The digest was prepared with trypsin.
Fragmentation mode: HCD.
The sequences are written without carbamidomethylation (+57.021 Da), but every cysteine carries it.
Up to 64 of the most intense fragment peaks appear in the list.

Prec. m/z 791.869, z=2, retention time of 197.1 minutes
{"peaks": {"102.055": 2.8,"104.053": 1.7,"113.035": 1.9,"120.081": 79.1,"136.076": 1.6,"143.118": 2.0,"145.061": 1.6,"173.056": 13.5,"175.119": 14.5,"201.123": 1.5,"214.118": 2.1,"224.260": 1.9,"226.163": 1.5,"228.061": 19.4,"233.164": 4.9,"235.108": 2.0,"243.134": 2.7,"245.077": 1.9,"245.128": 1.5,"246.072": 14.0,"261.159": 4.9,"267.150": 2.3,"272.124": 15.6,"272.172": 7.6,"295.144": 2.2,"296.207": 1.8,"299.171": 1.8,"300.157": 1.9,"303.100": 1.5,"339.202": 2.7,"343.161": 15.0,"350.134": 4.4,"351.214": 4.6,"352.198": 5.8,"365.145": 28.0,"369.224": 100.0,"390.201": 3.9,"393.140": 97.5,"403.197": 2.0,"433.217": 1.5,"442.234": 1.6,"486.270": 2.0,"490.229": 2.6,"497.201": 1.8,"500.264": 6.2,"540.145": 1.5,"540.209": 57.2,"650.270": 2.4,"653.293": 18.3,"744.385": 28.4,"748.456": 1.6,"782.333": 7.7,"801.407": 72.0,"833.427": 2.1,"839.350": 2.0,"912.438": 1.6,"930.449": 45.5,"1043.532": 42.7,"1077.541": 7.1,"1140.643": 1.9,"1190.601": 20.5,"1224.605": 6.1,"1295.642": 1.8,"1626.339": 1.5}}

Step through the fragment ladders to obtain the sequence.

Neutral precursor mass: 1581.723 Da, from m/z 791.869 at charge 2+.

y series, C-terminal residue first, counted from water plus a proton (19.018):
y1 175.119: +156.101 = R
y2 272.172: +97.053 = P
y3 369.224: +97.052 = P
y4 500.264: +131.040 = M
y6 744.385: +244.121 = a gap consistent with F + P, or L/I + M
y7 801.407: +57.022 = G
y8 930.449: +129.042 = E
y9 1043.532: +113.083 = L/I
y10 1190.601: +147.069 = F
Step from the last y ion to MH+: 392.13 = a gap of unknown composition

b series, N-terminal end first, starting from the mass of a proton (1.007):
b2 246.072: +245.065 = a gap consistent with M + N
b3 393.140: +147.068 = F
b4 540.209: +147.069 = F
b5 653.293: +113.084 = L/I
b6 782.333: +129.040 = E
b7 839.350: +57.017 = G

Putting the steps together: <245.065>FFLEG<244.121>MPPR. This is not a full sequence. L = Leu or Ile.

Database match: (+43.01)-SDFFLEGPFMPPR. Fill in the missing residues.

The gap of 245.065 is (+43.01)-SD, calculated 245.065.
The gap of 244.121 is PF, calculated 244.121.
Calculated mass 1581.729 Da; observed 1581.723 Da.

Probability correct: 99%
Annotation: y3 = 369.22, b3 = 393.14, immonium F = 120.08, y7 = 801.41, b4 = 540.21, y8 = 930.45, y9 = 1043.53, y6 = 744.39, a3 = 365.15, y10 = 1190.60, b2-H2O = 228.06, b5 = 653.29, y1 = 175.12, b2 = 246.07, b6 = 782.33, y2 = 272.17, y4 = 500.26, y3-NH3 = 352.20, internal FL-CO = 233.16, internal FL = 261.16, y3-H2O = 351.21, internal FLE = 390.20, immonium E = 102.06, internal LE = 243.13, internal FF-CO = 267.15, internal FF = 295.14, b7 = 839.35, internal LEG = 300.16, immonium M = 104.05, y8-H2O = 912.44, internal PF = 245.13